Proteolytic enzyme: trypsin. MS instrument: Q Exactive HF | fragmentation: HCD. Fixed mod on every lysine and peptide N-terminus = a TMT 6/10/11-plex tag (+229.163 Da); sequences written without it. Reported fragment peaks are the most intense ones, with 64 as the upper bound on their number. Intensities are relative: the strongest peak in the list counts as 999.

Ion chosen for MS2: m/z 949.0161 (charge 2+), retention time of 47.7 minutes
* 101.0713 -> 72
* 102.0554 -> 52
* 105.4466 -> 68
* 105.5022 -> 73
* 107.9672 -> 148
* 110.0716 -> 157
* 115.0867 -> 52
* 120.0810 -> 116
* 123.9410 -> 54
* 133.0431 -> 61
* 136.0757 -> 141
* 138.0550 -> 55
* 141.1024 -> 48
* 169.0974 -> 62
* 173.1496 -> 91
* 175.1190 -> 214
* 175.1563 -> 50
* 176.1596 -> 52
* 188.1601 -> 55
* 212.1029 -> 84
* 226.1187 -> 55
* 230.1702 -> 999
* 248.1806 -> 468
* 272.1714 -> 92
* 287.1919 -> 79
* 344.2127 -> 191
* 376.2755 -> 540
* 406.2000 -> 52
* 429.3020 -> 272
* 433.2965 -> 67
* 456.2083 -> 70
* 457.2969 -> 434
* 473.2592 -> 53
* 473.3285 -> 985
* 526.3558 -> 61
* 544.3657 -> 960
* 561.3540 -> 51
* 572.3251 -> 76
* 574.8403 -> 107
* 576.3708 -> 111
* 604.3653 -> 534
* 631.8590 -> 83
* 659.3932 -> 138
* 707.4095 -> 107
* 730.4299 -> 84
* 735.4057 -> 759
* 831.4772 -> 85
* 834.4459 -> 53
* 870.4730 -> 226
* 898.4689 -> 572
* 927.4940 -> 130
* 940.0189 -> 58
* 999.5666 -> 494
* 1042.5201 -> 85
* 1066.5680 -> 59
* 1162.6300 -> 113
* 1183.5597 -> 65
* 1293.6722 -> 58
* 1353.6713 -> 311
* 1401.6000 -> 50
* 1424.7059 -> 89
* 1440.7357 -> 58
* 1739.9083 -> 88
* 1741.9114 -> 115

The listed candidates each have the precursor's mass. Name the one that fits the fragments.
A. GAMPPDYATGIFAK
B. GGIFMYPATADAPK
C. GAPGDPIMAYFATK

Best fit: B
The counts of b and y ions that match are 2 for A, 19 for B and 2 for C.

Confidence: almost certain, 99%
Marked peaks: 120.0810 = immonium F; 136.0757 = immonium Y; 141.1024 = internal PA-CO; 169.0974 = internal PA; 230.1702 = intact tag; 287.1919 = b1; 344.2127 = b2; 376.2755 = y1; 429.3020 = a3; 456.2083 = internal PATAD; 457.2969 = b3; 473.3285 = y2; 526.3558 = y3-H2O; 544.3657 = y3; 576.3708 = a4; 604.3653 = b4; 659.3932 = y4; 707.4095 = a5; 730.4299 = y5; 735.4057 = b5; 831.4772 = y6; 870.4730 = a6; 898.4689 = b6; 940.0189 = precursor-H2O++; 999.5666 = y8; 1066.5680 = b8; 1162.6300 = y9; 1293.6722 = y10; 1353.6713 = b11; 1424.7059 = b12; 1440.7357 = y11